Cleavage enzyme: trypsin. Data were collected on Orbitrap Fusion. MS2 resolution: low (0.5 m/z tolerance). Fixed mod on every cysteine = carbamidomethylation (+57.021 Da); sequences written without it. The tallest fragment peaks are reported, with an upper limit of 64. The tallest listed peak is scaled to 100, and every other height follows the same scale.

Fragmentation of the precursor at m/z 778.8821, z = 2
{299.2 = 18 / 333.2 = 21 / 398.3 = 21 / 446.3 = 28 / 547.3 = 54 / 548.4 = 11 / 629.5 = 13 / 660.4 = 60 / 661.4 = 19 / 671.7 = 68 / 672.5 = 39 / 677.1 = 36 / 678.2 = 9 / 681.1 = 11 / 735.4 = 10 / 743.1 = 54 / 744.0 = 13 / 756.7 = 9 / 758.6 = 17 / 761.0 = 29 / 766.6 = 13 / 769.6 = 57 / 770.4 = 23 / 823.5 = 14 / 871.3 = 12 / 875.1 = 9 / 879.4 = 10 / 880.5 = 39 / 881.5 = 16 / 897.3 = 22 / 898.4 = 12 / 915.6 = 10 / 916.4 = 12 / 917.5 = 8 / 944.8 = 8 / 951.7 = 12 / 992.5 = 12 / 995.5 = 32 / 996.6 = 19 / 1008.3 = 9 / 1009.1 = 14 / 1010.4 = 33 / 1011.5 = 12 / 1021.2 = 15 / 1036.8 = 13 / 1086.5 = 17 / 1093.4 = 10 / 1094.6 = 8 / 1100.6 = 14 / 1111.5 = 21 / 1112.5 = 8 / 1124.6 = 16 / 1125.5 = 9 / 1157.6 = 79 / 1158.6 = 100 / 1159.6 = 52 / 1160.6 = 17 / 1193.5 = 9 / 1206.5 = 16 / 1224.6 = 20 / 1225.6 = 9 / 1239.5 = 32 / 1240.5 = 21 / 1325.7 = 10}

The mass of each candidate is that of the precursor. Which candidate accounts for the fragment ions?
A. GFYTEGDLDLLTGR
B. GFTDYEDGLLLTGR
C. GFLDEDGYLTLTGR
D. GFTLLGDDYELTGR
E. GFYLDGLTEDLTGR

C fits best. Counting the matched b and y ions gives 7 for A, 7 for B, 15 for C, 6 for D and 8 for E.

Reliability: very high
Fragment assignments: 333.2 -> y3+; 446.3 -> y4+; 547.3 -> y5+; 548.4 -> y5+ iso1; 660.4 -> y6+; 661.4 -> y6+ iso1; 677.1 -> y12++; 769.6 -> p-H2O++; 823.5 -> y7+; 879.4 -> b8-H2O+; 880.5 -> y8+; 881.5 -> y8+ iso1; 897.3 -> b8+; 898.4 -> b8+ iso1; 992.5 -> b9-H2O+; 995.5 -> y9+; 996.6 -> y9+ iso1; 1010.4 -> b9+; 1011.5 -> b9+ iso1; 1093.4 -> b10-H2O+; 1094.6 -> b10-H2O+ iso1; 1111.5 -> b10+; 1112.5 -> b10+ iso1; 1124.6 -> y10+; 1125.5 -> y10+ iso1; 1206.5 -> b11-H2O+; 1224.6 -> b11+; 1225.6 -> b11+ iso1; 1239.5 -> y11+; 1240.5 -> y11+ iso1; 1325.7 -> b12+